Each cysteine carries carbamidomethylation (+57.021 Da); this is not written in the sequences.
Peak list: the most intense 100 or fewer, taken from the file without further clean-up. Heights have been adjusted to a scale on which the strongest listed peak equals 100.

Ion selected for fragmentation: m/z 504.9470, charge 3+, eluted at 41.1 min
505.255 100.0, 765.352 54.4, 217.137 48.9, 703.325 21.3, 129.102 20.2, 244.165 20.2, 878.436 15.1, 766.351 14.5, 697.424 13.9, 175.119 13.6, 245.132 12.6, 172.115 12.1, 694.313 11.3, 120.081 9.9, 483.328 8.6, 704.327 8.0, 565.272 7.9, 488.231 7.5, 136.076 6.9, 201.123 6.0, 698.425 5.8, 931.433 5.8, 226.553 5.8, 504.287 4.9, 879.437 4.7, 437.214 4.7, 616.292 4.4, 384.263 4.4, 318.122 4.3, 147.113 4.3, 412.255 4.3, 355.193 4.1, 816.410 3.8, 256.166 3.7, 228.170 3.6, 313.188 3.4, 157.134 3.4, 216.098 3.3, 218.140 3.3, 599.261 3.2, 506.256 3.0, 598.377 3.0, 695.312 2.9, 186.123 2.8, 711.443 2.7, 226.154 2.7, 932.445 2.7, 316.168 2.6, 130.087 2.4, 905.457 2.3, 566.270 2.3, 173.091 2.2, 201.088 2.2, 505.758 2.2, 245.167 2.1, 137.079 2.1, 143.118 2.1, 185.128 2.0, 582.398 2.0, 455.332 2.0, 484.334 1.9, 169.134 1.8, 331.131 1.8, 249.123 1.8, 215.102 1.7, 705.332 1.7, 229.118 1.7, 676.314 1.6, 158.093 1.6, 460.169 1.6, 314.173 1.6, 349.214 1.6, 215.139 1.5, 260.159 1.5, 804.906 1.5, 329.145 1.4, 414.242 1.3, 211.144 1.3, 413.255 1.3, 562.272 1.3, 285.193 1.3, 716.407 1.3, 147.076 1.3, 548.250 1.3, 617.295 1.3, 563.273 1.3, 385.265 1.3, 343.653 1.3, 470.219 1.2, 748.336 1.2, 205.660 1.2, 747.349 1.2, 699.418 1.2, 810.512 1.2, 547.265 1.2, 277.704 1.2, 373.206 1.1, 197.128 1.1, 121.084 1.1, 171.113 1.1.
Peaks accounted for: 129.10 = y1-H2O, 130.09 = y1-NH3, 147.11 = y1, 211.14 = b2-NH3, 226.15 = y2-H2O, 228.17 = b2, 244.17 = y2, 245.17 = y2+i, 256.17 = internal GVV, 285.19 = b3, 314.17 = internal VVD, 343.65 = y6-NH3^2, 349.21 = b7^2, 355.19 = y3-H2O, 373.21 = y3, 384.26 = b4, 385.27 = b4+i, 455.33 = a5, 460.17 = internal SQDE, 470.22 = y4-H2O, 483.33 = b5, 484.33 = b5+i, 488.23 = y4, 582.40 = b6, 599.26 = y5-NH3, 616.29 = y5, 617.30 = y5+i, 697.42 = b7, 698.43 = b7+i, 703.33 = y6, 704.33 = y6+i, 705.33 = y6+2i, 810.51 = b8, 816.41 = y7, 931.43 = y8
Proposed peptide: VKGVVVDISQDEPK
Confidence in the match: confident, 99%
Mods: none | Chemical formula: C66H113N17O23 | Explained intensity: 29% | Bond coverage: 12 of 13 | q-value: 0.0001 | Protein's organism: Fervidobacterium pennivorans
Apparently also in the isolation window: MLAEQFDR, charge 2, m/z 505.24; its peaks: 175.12 = y1, 245.13 = b2, 316.17 = b3, 437.21 = y3, 565.27 = y4, 694.31 = y5, 765.35 = y6, 878.44 = y7

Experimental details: The sample originates from Fervidobacterium pennivorans DSM 9078. Sample conditions: strain: DSM 9078; genome: CP003260. Digestion: trypsin. Note that the instrument was Orbitrap Exploris 480.